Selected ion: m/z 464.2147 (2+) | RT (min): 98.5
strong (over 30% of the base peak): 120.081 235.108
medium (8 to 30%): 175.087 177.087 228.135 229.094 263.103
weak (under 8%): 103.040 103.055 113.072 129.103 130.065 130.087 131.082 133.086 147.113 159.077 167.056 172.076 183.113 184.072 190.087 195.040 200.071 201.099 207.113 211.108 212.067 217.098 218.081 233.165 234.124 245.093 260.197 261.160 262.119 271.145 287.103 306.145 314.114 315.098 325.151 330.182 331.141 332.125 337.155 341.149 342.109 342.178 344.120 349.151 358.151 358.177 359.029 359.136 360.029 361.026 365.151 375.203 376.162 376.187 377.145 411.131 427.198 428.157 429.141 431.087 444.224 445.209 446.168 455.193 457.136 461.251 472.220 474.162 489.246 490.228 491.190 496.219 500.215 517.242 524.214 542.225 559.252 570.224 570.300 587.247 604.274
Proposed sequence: DFLNNFSA (very likely)
PTMs: none
Molecular formula: C42H58N10O14
Calculated mass: 926.4134 Da
Precursor error: +1.6 ppm
Explained intensity: 66%
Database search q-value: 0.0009
Protein: Lysophospholipase D GDPD1 (Gdpd1, Q9CRY7)
Position in protein: 307-314
Taxon: Mus musculus
Observed mass: 926.415 Da
Residues whose order the peaks leave open: D1-F2, S7-A8
Ion assignments: 120.081 = F immonium, 235.108 = a2, 263.103 = b2, 177.087 = y2, 228.135 = internal LN, 229.094 = internal NN, 342.178 = internal LNN, 159.077 = y2-H2O, 376.187 = b3, 234.124 = internal NF-CO, 587.247 = b5-NH3, 376.162 = internal NNF, 262.119 = internal NF, 604.274 = b5, 245.093 = b2-H2O, 489.246 = internal FLNN, 233.165 = internal FL-CO, 331.141 = internal NFS-H2O, 472.220 = b4-H2O, 490.228 = b4, 358.177 = b3-H2O, 306.145 = y3-H2O, 349.151 = internal NFS, 261.160 = internal FL, 201.099 = internal NN-CO, 375.203 = internal FLN

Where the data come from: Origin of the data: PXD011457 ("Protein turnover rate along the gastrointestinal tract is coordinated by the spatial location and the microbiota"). The sample originates from Mus musculus. Sample details: fraction: SAX fraction pH 11. Digestion of the proteins employed trypsin. Method used for fragmentation: HCD.